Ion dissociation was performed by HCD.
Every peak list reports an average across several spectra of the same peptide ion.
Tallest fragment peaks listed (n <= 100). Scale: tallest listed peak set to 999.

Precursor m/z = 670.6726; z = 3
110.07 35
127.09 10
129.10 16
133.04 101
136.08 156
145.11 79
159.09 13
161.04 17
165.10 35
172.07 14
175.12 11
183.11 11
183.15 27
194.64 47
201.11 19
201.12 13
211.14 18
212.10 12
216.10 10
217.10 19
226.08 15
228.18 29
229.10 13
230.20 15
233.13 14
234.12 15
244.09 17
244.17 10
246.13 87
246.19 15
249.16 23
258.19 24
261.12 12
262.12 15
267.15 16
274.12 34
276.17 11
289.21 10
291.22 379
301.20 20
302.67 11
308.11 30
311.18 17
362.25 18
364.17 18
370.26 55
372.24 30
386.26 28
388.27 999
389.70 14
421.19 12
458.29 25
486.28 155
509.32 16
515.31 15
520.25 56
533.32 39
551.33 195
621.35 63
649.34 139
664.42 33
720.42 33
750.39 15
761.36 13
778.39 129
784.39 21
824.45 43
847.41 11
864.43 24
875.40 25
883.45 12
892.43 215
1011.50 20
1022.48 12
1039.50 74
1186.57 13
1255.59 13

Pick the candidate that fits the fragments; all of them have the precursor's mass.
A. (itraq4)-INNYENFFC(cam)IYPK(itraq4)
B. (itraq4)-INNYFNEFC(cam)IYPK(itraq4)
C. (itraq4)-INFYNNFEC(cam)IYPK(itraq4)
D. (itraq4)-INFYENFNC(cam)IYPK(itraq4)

Option A. Ion matches (b and y): 15 for A, 13 for B, 10 for C and 10 for D.

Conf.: secure, 99%
Labelled peaks: 291.22 y1; 388.27 y2; 194.64 y2^2+; 551.33 y3; 276.17 y3^2+; 664.42 y4; 824.45 y5; 258.19 b1; 372.24 b2; 486.28 b3; 649.34 b4; 778.39 b5; 892.43 b6; 1039.50 b7; 1186.57 b8; 370.26 y2-H2O; 533.32 y3-H2O; 761.36 b5-NH3; 875.40 b6-NH3; 1022.48 b7-NH3; 230.20 a1; 458.29 a3; 621.35 a4; 750.39 a5; 864.43 a6; 1011.50 a7; 216.10 int(EN-CO); 226.08 int(EN-H2O); 233.13 int(YP-CO); 234.12 int(NF-CO); 244.09 int(EN); 246.13 int(C(cam)I-CO); 261.12 int(YP); 262.12 int(NF); 274.12 int(C(cam)I); 308.11 int(FC(cam)); 421.19 int(FC(cam)I); 133.04 imm C(cam); 136.08 imm Y; 145.11 tag ion